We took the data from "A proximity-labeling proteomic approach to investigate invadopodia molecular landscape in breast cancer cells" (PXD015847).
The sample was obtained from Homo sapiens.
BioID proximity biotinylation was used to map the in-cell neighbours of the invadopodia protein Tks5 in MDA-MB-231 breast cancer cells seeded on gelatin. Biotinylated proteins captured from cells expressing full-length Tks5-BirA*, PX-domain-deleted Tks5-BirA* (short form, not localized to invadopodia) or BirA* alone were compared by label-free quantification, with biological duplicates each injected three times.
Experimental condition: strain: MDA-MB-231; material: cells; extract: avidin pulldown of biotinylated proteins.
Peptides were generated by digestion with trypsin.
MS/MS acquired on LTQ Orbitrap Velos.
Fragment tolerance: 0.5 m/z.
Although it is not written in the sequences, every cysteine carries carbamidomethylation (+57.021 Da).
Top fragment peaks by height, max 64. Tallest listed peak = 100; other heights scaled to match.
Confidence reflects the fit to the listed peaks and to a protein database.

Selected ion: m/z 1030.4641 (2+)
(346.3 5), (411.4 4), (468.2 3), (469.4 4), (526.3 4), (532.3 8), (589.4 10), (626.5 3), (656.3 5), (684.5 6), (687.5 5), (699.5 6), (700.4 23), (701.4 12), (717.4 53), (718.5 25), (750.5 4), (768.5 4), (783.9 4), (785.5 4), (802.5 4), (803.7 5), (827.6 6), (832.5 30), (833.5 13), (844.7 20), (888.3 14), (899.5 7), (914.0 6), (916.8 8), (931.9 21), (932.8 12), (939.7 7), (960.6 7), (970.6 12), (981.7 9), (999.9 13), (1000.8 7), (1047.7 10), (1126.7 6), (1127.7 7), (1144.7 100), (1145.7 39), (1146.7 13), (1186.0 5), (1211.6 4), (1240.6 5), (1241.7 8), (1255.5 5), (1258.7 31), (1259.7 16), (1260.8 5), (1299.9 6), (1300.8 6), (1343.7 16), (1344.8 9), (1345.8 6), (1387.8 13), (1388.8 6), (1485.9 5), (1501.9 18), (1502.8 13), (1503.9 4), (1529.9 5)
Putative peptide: TPSSWNENPSKDQGWGGGR
How sure: 99%
Could also be: none
Calculated monoisotopic mass: 2058.9144 Da | Precursor error: -0.4 ppm | Explained intensity: 71% | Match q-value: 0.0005 | Residues whose order the peaks leave open: T1-S4, G16-R19
Marked peaks: y4 (346.3) | y5 +W (532.3) | y6 +G (589.4) | y7 +Q (717.4) | y8 +D (832.5) | y9 +K (960.6) | y10 +S (1047.7) | y11 +P (1144.7) | y12 +N (1258.7) | y13 +E (1387.8) | y14 +N (1501.9) | y15^2 +W (844.7) | b7 (802.5) | b12 (1343.7) | y7-18 (699.5) | y7-17 (700.4) | y11-18 (1126.7) | y11-17 (1127.7) | y12-18 (1240.6) | y12-17 (1241.7) | b6-17 (656.3) | b7-17 (785.5) | b8-17 (899.5) | b11-17 (1211.6) | y7-17+i (701.4) | y7+i (718.5) | y8+i (833.5) | y11+i (1145.7) | y12+i (1259.7) | b12+i (1344.8) | y13+i (1388.8) | y14+i (1502.8)